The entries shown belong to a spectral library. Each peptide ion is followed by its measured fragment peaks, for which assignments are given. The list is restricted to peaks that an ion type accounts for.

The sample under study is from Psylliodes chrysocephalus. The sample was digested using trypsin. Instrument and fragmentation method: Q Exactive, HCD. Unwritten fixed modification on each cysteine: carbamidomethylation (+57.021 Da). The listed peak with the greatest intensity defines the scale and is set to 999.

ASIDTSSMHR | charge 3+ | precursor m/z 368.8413
86.097 [999] [immonium L/I];
104.054 [76] [immonium M];
110.072 [393] [immonium H];
131.082 [257] [a2];
159.076 [116] [b2];
173.129 [605] [internal-SI-28];
175.119 [391] [y1];
189.086 [92] [internal-TS];
201.124 [103] [internal-SI];
217.083 [68] [internal-DT];
229.118 [101] [internal-ID];
309.146 [94] [y5^2];
312.180 [102] [y2];
350.663 [74] [y6-18^2];
359.670 [90] [y6^2];
417.180 [218] [y7^2];
530.247 [88] [y4];
617.279 [339] [y5];
718.324 [125] [y6];
833.353 [283] [y7]
Reliability: 0.99